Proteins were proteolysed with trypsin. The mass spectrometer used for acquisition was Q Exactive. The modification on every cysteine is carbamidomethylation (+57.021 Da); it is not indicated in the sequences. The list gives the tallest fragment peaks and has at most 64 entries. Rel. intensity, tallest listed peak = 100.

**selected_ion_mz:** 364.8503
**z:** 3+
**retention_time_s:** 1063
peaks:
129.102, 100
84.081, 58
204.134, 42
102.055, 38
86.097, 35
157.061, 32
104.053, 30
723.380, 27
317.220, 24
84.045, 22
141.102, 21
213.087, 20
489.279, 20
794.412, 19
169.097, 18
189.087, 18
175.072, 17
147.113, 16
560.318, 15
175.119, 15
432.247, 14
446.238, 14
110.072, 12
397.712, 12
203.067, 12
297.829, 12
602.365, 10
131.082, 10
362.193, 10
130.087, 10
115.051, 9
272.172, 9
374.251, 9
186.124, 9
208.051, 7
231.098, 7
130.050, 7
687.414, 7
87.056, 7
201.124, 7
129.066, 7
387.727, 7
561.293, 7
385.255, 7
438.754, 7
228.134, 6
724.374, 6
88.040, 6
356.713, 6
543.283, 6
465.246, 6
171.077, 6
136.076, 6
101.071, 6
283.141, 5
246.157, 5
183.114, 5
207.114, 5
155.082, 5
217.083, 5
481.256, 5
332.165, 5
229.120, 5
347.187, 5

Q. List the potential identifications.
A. MKGTNEDLGK 0.99

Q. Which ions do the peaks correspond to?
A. imm. E-H2O at 84.045, imm. K-NH3 at 84.081, imm. L/I at 86.097, imm. N at 87.056, imm. D at 88.040, imm. E at 102.055, imm. M at 104.053, y1-H2O at 129.102, y1-NH3 at 130.087, y1 at 147.113, y2-H2O at 186.124, y2 at 204.134, y3 at 317.220, y4 at 432.247, y9++ at 481.256, y5-H2O at 543.283, y5 at 561.293

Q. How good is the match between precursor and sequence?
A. We calculate m/z 364.8500, so the error is +0.9 ppm.

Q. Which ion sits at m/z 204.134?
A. The m/z 204.134 peak is y2, meaning the last 2 residues (GK), charge 1+.

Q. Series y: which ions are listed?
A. y1, y2, y3, y4, y5 and y9.